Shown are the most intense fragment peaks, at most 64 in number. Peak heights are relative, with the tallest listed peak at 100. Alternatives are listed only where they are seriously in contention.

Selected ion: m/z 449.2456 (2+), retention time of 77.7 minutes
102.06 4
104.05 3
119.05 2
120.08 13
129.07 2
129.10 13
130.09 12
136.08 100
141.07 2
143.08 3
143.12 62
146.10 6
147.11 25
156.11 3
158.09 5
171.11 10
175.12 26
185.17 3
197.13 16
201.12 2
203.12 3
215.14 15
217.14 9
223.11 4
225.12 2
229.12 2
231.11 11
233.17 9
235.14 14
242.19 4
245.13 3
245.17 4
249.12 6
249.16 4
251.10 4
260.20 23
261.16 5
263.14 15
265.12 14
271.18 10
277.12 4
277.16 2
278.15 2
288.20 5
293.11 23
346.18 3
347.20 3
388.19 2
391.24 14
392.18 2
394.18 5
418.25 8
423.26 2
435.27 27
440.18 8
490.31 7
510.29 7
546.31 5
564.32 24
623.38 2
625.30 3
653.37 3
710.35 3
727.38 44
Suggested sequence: AVYEFLR
Conf.: near certain, 99%
Other contenders: nothing close
Molecular formula: C43H64N10O11 | Precursor error: +1.2 ppm | Backbone bonds with an ion: 5 of 6 | Neutral mass: 896.477 Da
What each peak is: 175.12 [y1], 288.20 [y2], 435.27 [y3], 564.32 [y4], 727.38 [y5], 171.11 [b2], 158.09 [y1-17], 271.18 [y2-17], 418.25 [y3-17], 546.31 [y4-18], 710.35 [y5-17], 143.12 [a2], 233.17 [int(FL-28)], 235.14 [int(VY-28)], 249.12 [int(EF-28)], 261.16 [int(FL)], 263.14 [int(VY)], 265.12 [int(YE-28)], 277.12 [int(EF)], 293.11 [int(YE)], 392.18 [int(VYE)], 440.18 [int(YEF)], 102.06 [immonium E], 120.08 [immonium F], 136.08 [immonium Y]

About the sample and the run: The sample originates from Fusobacterium nucleatum subsp. nucleatum ATCC 23726. Conditions of this sample: strain: ATCC 23726; material: cells; genome: NZ_CP028109.1. Cleavage enzyme: trypsin. Precursors were fragmented using HCD; instrument: Orbitrap Fusion.